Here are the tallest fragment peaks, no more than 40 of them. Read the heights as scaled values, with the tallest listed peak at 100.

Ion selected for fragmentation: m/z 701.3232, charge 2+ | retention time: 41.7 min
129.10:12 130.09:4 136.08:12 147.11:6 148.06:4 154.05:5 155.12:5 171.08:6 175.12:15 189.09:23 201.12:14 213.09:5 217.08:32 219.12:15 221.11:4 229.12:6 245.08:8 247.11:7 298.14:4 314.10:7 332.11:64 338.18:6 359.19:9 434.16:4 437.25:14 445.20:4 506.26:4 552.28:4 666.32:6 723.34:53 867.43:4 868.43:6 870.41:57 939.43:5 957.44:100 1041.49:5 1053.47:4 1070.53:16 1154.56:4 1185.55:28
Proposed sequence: SEDLSFGNDVYR [fairly confident, 90%]
Modified residues: none
Chemical formula: C60H88N16O23
Mass error: +7.9 ppm
Share of listed intensity explained: 81%
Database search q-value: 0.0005
Precursor neutral mass: 1400.632 Da
Order not fixed by the main ion series: S1-E2
Marked peaks: imm(Y) (136.08); y1 (175.12); a2 (189.09); LS internal (201.12); b2 (217.08); DL internal (229.12); ED internal (245.08); b3-H2O (314.10); b3 (332.11); y2 (338.18); FGND internal (434.16); y3 (437.25); b4 (445.20); y4 (552.28); y5 (666.32); y6 (723.34); y7 (870.41); y8-H2O (939.43); y8 (957.44); y9 (1070.53); y10 (1185.55)

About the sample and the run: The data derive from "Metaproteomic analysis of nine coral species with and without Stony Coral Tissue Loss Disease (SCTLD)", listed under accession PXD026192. Sample conditions: organism: Pseudodiploria clivosa; material: coral nubbin (tissue with skeleton). Proteins were digested with trypsin. MS instrument: Orbitrap Fusion Lumos.